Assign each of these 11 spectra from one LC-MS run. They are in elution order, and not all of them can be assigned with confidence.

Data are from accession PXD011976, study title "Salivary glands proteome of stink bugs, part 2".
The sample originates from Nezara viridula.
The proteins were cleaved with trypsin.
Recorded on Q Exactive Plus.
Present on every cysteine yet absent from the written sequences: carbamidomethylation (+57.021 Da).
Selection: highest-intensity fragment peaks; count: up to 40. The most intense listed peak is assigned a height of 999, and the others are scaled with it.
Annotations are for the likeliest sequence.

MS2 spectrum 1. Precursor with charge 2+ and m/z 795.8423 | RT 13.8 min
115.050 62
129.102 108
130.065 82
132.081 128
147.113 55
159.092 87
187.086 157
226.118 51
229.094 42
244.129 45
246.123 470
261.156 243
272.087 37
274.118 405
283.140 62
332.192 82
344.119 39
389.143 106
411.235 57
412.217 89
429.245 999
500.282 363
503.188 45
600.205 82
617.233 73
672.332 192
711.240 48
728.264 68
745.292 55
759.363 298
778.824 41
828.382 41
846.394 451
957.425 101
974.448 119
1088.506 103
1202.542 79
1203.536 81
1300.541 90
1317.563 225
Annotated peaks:
429.245  y4
246.123  a2
846.394  y9
274.118  b2
500.282  y5
759.363  y8
261.156  y2
1317.563  y13
672.332  y7
974.448  y10
129.102  y1-H2O
389.143  b3
957.425  y10-NH3
1300.541  y13-NH3
412.217  y4-NH3
159.092  Imm-W
600.205  b5-NH3
332.192  y3
1203.536  y12 isotope
1202.542  y12
617.233  b5
728.264  b6-NH3
283.140  int PAN
411.235  y4-H2O
147.113  y1
745.292  b6
244.129  y2-NH3
503.188  b4
229.094  int NN
828.382  y9-H2O
344.119  int DNN
Suggested sequence: SWDNNQSSGDAPANK
Confidence: 0.99
Mods: none
Calculated mass: 1589.6706 Da
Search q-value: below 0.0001

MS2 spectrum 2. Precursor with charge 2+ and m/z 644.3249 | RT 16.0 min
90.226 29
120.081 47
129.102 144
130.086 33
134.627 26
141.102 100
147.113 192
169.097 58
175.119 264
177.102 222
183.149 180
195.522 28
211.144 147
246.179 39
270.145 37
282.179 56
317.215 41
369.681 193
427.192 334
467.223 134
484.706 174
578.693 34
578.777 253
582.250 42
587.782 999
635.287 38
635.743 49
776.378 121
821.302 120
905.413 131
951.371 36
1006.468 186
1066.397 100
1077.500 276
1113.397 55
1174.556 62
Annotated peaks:
587.782  y11++
1077.500  y10
578.777  y11-H2O++
147.113  y1
1006.468  y9
183.149  a2
211.144  b2
129.102  y1-H2O
905.413  y8
776.378  y7
141.102  int PA-CO
1174.556  y11
169.097  int PA
282.179  b3
317.215  y3
246.179  y2
270.145  int PAT
130.086  y1-NH3
Suggested sequence: LPATENSEEAVK
Confidence: 0.99
Mods: none
Calculated mass: 1286.6354 Da
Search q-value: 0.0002

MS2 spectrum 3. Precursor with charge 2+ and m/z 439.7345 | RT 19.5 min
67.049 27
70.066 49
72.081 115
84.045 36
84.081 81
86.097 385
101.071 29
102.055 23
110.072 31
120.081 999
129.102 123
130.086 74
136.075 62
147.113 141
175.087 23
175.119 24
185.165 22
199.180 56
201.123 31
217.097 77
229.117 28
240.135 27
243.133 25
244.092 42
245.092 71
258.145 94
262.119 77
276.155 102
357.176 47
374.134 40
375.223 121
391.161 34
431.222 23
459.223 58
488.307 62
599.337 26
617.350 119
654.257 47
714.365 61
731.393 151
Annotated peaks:
120.081  Imm-F
86.097  Imm-L/I
731.393  y6
147.113  y1
129.102  y1-H2O
375.223  y3
617.350  y5
72.081  Imm-V
276.155  y2
258.145  y2-H2O
84.081  Imm-K-NH3
262.119  b2
130.086  y1-NH3
245.092  b2-NH3
488.307  y4
714.365  y6-NH3
357.176  int NEL
244.092  int NE
374.134  b3-NH3
84.045  Imm-E-H2O
391.161  b3
201.123  int VE-CO
229.117  int VE
599.337  y5-H2O
243.133  int EL
102.055  Imm-E
431.222  precursor-NH3++
Suggested sequence: FNELVEK
Confidence: 0.99
Mods: none
Calculated mass: 877.4545 Da
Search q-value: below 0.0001

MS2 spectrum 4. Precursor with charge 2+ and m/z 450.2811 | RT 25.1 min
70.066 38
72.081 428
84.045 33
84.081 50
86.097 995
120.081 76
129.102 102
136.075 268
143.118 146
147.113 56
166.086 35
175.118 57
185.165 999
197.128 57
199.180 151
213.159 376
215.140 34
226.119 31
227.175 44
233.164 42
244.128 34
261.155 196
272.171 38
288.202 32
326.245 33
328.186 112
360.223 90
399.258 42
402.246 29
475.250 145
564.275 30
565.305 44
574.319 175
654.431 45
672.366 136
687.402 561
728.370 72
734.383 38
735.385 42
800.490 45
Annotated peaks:
185.165  a2
86.097  Imm-L/I
687.402  y6
72.081  Imm-V
213.159  b2
261.155  y2
574.319  y5
199.180  int IL-CO
475.250  y4
328.186  int LVD
129.102  y1-H2O
360.223  y3
147.113  y1
84.081  Imm-K-NH3
800.490  y7
227.175  int IL
244.128  y2-NH3
326.245  b3
Suggested sequence: VILVDVNK
Confidence: 0.99
Mods: none
Calculated mass: 898.5488 Da
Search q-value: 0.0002

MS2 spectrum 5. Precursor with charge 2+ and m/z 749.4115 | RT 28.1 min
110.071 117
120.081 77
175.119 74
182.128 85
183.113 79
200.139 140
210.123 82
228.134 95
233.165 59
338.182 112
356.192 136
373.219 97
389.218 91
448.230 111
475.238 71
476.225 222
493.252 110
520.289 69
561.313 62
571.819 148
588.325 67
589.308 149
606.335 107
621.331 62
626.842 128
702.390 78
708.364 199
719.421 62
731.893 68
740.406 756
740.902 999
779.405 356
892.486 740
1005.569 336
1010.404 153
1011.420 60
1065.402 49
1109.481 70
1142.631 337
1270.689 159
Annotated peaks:
740.902  precursor-NH3++
740.406  precursor-H2O++
892.486  y8
779.405  y7
1142.631  y10
1005.569  y9
476.225  b4-NH3
708.364  y6
1270.689  y11
589.308  b5-NH3
571.819  y10++
200.139  a2
356.192  b3
626.842  y11-H2O++
110.071  Imm-H
338.182  b3-H2O
493.252  b4
606.335  b5
373.219  y3
228.134  b2
210.123  b2-H2O
702.390  b6-NH3
120.081  Imm-F
175.119  y1
475.238  b4-H2O
520.289  y4
588.325  b5-H2O
621.331  y5
719.421  b6
Suggested sequence: QVQHILASTFPTR
Confidence: 0.99
Mods: none
Calculated mass: 1496.8100 Da
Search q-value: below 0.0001

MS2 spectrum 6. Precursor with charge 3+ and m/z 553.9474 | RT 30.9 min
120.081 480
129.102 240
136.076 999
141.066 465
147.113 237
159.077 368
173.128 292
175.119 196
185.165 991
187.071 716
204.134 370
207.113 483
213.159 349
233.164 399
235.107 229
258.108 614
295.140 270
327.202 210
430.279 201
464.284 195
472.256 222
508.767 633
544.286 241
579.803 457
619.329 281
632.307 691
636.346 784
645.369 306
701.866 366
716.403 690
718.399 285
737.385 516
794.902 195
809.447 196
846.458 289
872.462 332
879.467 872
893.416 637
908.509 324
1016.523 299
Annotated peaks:
136.076  Imm-Y
879.467  y8
636.346  y12++
187.071  b2
716.403  y7
508.767  y9++
258.108  b3
737.385  y14++
207.113  int YA-CO
579.803  y11++
159.077  a2
701.866  y13++
645.369  y6
1016.523  y9
544.286  y10++
235.107  int YA
430.279  y4
175.119  y1
794.902  y15++
Suggested sequence: ADAMLAAHYASQAALR
Confidence: 0.99
Mods: none
Calculated mass: 1658.8199 Da
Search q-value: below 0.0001

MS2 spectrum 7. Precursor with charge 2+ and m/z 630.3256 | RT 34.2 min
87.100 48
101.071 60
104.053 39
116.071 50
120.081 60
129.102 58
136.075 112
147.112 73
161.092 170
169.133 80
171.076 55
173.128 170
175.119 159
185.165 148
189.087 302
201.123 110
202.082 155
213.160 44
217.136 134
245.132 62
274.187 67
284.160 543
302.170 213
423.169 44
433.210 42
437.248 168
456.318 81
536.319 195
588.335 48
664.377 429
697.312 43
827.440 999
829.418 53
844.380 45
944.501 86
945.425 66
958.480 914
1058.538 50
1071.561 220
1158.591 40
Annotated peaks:
827.440  y6
958.480  y7
284.160  b3-H2O
664.377  y5
189.087  b2
1071.561  y8
302.170  b3
536.319  y4
173.128  int SI-CO
161.092  a2
437.248  y3
175.119  y1
217.136  int IM-CO
136.075  Imm-Y
201.123  int SI
274.187  y2
245.132  int IM
101.071  Imm-Q
171.076  b2-H2O
423.169  int MYQ
433.210  b4
1158.591  y9
104.053  Imm-M
Suggested sequence: TSIMYQVYVR
Confidence: 0.99
Mods: none
Calculated mass: 1258.6380 Da
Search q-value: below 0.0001

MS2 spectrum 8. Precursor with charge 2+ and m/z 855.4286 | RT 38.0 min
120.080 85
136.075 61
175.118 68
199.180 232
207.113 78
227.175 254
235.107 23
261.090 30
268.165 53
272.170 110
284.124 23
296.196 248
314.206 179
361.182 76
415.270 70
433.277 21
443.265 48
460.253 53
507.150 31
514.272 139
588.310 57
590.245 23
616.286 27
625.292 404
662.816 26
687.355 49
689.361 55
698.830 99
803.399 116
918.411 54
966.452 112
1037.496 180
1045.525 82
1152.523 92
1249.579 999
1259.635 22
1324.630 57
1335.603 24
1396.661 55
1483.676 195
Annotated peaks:
1249.579  y11
625.292  y11++
227.175  b2
296.196  b3-H2O
199.180  a2
1483.676  y13
1037.496  y9
314.206  b3
803.399  y7
966.452  y8
698.830  y12++
1152.523  y10
120.080  Imm-F
207.113  int SF-CO
361.182  y3
175.118  y1
136.075  Imm-Y
588.310  y5
689.361  y6
460.253  y4
443.265  b4-H2O
616.286  y11-H2O++
235.107  int SF
284.124  int PDA
Suggested sequence: ILSFPDAYNTQVGER
Confidence: 0.99
Mods: none
Calculated mass: 1708.8420 Da
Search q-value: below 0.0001

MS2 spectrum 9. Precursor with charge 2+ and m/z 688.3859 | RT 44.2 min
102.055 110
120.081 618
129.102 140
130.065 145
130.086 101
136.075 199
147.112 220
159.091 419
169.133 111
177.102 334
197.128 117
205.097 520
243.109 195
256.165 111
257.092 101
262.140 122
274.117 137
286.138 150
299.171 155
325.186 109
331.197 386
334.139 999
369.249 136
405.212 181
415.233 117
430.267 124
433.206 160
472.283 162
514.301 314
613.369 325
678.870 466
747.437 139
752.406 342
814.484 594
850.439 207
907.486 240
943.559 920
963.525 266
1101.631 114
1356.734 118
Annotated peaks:
334.139  b3
943.559  y9
120.081  Imm-F
205.097  b2
331.197  y3
177.102  a2
613.369  int PVAFVV
514.301  int PVAFV
147.112  y1
405.212  a4
472.283  y9++
433.206  b4
286.138  int GEV
129.102  y1-H2O
747.437  y7
430.267  y4
197.128  int VP
415.233  int PVAF
169.133  int VP-CO
102.055  Imm-E
130.086  y1-NH3
Suggested sequence: FGEVPVAFVVPSK
Confidence: 0.99
Mods: none
Calculated mass: 1374.7547 Da
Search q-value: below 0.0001

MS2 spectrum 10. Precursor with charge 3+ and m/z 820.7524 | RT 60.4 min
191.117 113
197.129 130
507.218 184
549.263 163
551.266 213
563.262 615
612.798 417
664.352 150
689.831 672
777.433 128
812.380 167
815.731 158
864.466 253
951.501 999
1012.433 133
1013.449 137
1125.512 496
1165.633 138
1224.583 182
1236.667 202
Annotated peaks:
951.501  y9
689.831  b13-H2O++
563.262  b10++
1125.512  b10
612.798  b11++
864.466  y8
551.266  y5
1236.667  y12
1224.583  b11
664.352  y6
1165.633  y11
1012.433  b9
777.433  y7
Suggested sequence: EGNPREEEALVATLSSIISSTEK
Confidence: 0.90
Mods: none
Calculated mass: 2459.2391 Da
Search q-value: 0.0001

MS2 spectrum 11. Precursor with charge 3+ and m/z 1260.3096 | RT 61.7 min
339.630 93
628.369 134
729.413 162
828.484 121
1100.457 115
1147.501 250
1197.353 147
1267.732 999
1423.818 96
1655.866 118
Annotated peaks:
1267.732  y13
1147.501  b11
729.413  y7
628.369  y6
828.484  y8
1423.818  y15
Suggested sequence: AALADENGYNQPYTLFLSGVCAGVPAASLVTPADVVK
Confidence: 0.60